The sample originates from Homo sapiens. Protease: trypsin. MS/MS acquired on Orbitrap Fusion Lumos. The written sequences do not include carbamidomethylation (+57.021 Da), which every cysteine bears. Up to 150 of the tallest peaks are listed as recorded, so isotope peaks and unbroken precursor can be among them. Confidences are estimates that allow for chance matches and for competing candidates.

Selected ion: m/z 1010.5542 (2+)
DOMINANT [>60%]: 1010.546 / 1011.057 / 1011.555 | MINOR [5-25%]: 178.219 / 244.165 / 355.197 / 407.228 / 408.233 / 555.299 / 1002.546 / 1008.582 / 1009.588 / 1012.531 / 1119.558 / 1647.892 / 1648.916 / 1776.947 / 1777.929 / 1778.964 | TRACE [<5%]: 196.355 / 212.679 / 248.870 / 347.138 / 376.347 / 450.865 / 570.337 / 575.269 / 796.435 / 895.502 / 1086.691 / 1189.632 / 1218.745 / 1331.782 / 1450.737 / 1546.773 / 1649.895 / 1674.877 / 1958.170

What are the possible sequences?
RVNSLPEVLPILNSDEPK 99%

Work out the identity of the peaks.
244.17 y2, 1008.58 b9, 1776.95 b16, 1012.53 y9, 355.20 y3-H2O, 1009.59 b9 isotope, 1647.89 b15, 895.50 b8, 1218.75 b11, 796.44 b7, 1331.78 b12, 570.34 b5, 575.27 y5